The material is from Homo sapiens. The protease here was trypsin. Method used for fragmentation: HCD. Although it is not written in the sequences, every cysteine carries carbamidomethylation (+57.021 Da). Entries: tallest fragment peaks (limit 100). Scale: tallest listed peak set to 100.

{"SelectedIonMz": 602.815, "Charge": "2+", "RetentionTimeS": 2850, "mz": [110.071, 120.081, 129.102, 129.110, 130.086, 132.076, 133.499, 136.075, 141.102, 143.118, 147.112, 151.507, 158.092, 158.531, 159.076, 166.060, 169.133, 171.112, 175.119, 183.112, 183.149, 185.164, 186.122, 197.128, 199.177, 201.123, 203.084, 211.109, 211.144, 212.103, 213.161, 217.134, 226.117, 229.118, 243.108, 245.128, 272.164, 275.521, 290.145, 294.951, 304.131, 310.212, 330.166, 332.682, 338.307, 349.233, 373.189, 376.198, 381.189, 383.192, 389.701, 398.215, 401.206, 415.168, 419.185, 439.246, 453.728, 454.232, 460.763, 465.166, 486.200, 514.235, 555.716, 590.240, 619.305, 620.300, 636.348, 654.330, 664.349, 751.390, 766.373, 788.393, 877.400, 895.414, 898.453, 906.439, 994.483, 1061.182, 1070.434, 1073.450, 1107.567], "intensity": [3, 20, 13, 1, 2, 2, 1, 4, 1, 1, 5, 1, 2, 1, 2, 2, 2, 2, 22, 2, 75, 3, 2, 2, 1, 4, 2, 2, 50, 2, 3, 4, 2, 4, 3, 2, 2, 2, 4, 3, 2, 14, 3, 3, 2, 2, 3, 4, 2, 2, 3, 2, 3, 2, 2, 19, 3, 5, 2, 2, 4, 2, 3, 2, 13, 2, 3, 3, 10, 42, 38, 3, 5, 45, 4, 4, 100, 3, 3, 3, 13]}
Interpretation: PIVEFSLEDR, probability 0.99
Elemental formula: C54H85N13O18
Matched intensity: 66%
Cleavages seen: 8 of 9
Source protein: RNA-binding protein 28 (RBM28, Q9NW13)
Protein positions: 573-582
Species: Homo sapiens
Neutral mass: 1203.615 Da
Order not fixed by the main ion series: S6-L7
Labelled peaks:
y8	994.483
a2	183.149
b2	211.144
y7	895.414
y6	766.373
y1	175.119
immonium F	120.081
b3	310.212
y5	619.305
y9	1107.567
y7-H2O	877.400
internal VE	229.118
internal SL	201.123
y2	290.145
internal IV	213.161
internal SLE	330.166
internal IV-CO	185.164
y1-NH3	158.092
y3	419.185
internal SL-H2O	183.112
internal VE-H2O	211.109